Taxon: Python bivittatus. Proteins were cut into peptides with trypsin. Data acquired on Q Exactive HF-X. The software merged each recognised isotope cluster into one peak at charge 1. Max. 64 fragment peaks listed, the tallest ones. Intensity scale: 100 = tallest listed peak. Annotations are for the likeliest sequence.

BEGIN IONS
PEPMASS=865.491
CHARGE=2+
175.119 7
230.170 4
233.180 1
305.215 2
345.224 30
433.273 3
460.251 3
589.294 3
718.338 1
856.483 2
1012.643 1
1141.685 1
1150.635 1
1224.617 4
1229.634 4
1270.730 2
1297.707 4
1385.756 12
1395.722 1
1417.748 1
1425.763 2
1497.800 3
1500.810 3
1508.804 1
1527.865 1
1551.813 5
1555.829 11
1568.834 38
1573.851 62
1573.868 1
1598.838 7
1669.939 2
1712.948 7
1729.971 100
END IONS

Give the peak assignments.
175.119 → y1+ +R
345.224 → y3+ +GL
460.251 → y4+ +D
589.294 → y5+ +E
718.338 → y6+ +E
1150.635 → y7+ +K[+304.2071]
1297.707 → y8+ +F
433.273 → b1+ +[+304.2071]-Q
1012.643 → b3+ +FK[+304.2071]
1141.685 → b4+ +E
1270.730 → b5+ +E
1385.756 → b6+ +D
1425.763 → b7-NH3+
856.483 → parent-H2O++
1729.971 → parent+
305.215 → intact tag

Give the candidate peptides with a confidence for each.
[+304.2071]-QFK[+304.2071]EEDGLR
Estimated probability: 99%
Not ruled out: n/a

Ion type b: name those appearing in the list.
b1, b3, b4, b5 and b6.

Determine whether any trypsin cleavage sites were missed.
1, after K3.